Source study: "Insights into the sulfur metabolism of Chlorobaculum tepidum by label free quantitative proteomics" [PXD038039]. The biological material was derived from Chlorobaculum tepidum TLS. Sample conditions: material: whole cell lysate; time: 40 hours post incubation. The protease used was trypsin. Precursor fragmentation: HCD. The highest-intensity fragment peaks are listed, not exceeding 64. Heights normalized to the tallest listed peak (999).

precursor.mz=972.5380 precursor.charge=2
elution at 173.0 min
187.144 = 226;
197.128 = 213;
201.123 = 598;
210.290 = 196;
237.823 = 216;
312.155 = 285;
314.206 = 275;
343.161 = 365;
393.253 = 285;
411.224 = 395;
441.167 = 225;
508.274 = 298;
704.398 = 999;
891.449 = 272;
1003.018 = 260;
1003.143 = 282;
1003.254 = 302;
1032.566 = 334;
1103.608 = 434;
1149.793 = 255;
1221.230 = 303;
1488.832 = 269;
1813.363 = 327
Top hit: SLIVGELEAGATVPVDVFK
P(correct): 0.90
Modifications: none; Elemental formula: C89H146N20O28; Calculated mass: 1943.0615 Da; Precursor mass error: -0.0 ppm; Source protein: Large ribosomal subunit protein uL3 (rplC, Q8KAH2); Protein's organism: Chlorobaculum tepidum
Peak assignments:
393.253,y3
508.274,y4
704.398,y6
1032.566,y10
1103.608,y11
201.123,b2
314.206,b3
197.128,int. VP
312.155,int. PVD
411.224,int. VPVD